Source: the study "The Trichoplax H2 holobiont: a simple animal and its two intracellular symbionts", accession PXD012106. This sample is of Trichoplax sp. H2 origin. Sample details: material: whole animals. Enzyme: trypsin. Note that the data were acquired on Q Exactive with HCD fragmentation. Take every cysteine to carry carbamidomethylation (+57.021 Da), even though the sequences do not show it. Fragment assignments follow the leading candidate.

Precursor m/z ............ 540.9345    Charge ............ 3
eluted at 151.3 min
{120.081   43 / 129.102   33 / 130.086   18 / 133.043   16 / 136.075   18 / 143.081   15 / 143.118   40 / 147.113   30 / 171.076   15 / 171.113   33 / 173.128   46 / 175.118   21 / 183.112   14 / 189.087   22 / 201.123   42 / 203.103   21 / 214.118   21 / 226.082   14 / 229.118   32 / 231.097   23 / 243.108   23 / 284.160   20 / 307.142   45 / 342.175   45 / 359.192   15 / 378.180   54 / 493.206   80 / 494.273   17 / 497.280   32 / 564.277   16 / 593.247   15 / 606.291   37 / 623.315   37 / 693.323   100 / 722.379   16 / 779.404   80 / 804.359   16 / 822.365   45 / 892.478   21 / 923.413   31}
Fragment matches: y(1)-18 = 129.102, y(1)-17 = 130.086, C(cam) immonium = 133.043, internal IG-28 = 143.118, y(1) = 147.113, internal IG = 171.113, internal VT-28 = 173.128, internal VT-18 = 183.112, internal VT = 201.123, internal TE-28 = 203.103, b(2) = 214.118, internal ID = 229.118, internal TE = 231.097, internal NQ = 243.108, y(2) = 307.142, b(3) = 342.175, y(3) = 378.180, y(4) = 493.206, b(5)-18 = 494.273, y(5) = 606.291, y(6) = 693.323, y(7)-18 = 804.359, y(7) = 822.365, y(8) = 923.413
Proposed sequence: VNQIGSVTESIDACK (99%)
Modifications: only the fixed ones
Intensity explained: 68%
Cleavages seen: 10 of 14
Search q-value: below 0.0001
Source protein: Enolase (TRIADDRAFT_37880, B3RZY5)
Location: 349-363
Order not shown by the fragments: V1-N2, I4-V7